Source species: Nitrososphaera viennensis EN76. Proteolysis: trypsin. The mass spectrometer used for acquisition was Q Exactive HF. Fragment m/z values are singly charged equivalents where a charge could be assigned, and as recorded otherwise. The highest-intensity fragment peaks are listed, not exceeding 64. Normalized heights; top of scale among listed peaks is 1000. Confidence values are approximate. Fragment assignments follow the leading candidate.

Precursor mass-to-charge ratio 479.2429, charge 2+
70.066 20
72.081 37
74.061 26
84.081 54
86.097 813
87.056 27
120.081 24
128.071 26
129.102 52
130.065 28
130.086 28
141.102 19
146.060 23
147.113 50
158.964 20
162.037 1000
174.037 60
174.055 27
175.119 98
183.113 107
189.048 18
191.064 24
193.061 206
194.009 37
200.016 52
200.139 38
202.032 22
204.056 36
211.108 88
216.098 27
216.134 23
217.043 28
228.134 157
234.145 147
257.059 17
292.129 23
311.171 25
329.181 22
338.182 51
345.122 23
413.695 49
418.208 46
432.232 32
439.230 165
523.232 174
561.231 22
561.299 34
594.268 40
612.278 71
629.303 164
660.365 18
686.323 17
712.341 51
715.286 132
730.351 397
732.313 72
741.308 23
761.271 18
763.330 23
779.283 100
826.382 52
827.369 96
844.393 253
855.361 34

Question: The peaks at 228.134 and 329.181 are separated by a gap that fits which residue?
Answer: The gap is 101.047, which matches threonine (T), residue mass 101.048.

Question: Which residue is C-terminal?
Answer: The residue is arginine (R).

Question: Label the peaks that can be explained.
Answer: 175.119 (y_1 +R) | 338.182 (y_2 +Y) | 439.230 (y_3 +T) | 629.303 (y_4 +W[Trp->Kynurenin]) | 730.351 (y_5 +T) | 844.393 (y_6 +N) | 228.134 (b_2 +LN) | 329.181 (b_3 +T) | 612.278 (y_4-NH3) | 712.341 (y_5-H2O) | 826.382 (y_6-H2O) | 827.369 (y_6-NH3) | 413.695 (y_6-H2O^2) | 211.108 (b_2-NH3) | 311.171 (b_3-H2O) | 200.139 (a_2) | 216.098 (internal NT) | 292.129 (internal TW[Trp->Kynurenin]) | 74.061 (Imm-T) | 86.097 (Imm-L/I) | 87.056 (Imm-N)

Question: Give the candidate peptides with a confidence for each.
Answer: LNTW[Trp->Kynurenin]TYR (90%)